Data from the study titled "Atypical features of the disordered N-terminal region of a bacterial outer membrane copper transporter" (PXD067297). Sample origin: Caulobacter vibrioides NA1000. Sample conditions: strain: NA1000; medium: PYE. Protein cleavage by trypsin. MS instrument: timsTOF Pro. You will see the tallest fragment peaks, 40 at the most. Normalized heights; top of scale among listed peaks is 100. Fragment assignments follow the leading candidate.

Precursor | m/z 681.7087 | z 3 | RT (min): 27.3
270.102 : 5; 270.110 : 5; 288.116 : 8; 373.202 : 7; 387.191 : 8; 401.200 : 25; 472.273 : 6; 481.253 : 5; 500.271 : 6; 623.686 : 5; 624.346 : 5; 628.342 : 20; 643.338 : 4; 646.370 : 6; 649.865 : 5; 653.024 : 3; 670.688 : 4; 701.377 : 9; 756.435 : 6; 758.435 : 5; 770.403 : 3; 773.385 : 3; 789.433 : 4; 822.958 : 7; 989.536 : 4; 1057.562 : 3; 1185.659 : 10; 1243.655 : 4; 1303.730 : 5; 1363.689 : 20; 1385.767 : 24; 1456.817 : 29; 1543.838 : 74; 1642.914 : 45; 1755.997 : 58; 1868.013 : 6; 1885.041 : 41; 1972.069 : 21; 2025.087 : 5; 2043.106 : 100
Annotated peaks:
628.342: y5
756.435: y6 +K
1057.562: y9 +DSV
1185.659: y10 +K
1385.767: y12 +SI
1456.817: y13 +A
1543.838: y14 +S
1642.914: y15 +V
1755.997: y16 +I
1885.041: y17 +E
1972.069: y18 +S
288.116: b3 +ASE
401.200: b4 +I
500.271: b5 +V
1868.013: y17-NH3
270.110: b3-H2O
472.273: a5
2043.106: prec
Assignment: ASEIVSASIKDSVKPLNER (prob. 0.99)
Mass error: +1.7 ppm | Matched intensity: 80% | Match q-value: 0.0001 | Precursor neutral mass: 2042.104 Da | Order not fixed by the main ion series: S8-I9, D11-V13, P15-R19